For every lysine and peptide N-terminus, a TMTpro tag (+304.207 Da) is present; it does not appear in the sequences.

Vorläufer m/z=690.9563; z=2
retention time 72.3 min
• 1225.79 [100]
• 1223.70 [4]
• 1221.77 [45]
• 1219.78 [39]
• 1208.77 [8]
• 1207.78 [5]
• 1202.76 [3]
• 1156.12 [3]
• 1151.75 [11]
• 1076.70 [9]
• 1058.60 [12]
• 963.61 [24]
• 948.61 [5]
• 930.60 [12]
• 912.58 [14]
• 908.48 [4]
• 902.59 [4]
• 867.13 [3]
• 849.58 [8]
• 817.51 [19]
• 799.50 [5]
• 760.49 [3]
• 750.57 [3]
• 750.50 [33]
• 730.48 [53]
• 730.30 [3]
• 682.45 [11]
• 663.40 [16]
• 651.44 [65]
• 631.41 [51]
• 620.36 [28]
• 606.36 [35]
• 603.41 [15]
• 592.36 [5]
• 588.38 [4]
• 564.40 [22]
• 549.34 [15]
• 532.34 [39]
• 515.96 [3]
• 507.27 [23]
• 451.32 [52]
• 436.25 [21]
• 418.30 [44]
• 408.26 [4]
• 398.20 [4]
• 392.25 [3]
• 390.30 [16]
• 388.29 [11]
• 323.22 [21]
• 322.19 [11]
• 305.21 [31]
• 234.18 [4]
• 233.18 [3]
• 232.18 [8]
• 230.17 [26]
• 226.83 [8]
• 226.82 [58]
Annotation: 305.21 whole tag | 390.30 a1 | 418.30 b1 | 451.32 y1 | 532.34 b2 | 564.40 y2 | 603.41 a3 | 631.41 b3 | 651.44 y3 | 682.45 precursor-NH3++ | 730.48 b4 | 750.50 y4 | 799.50 b5-H2O | 817.51 b5 | 849.58 y5 | 902.59 a6 | 912.58 b6-H2O | 930.60 b6 | 963.61 y6
Rank 1: LNVVSLK [firm]
Mods: only the fixed ones; Elemental formula: C51[13C]14H115N11[15N]4O16; Calculated monoisotopic mass: 1379.8997 Da; Precursor mass error: -1.2 ppm; Bond coverage: 6 of 6; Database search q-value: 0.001; Observed mass: 1379.898 Da

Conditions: Proteins were subjected to digestion with trypsin. Instrument for these spectra: Orbitrap Fusion Lumos.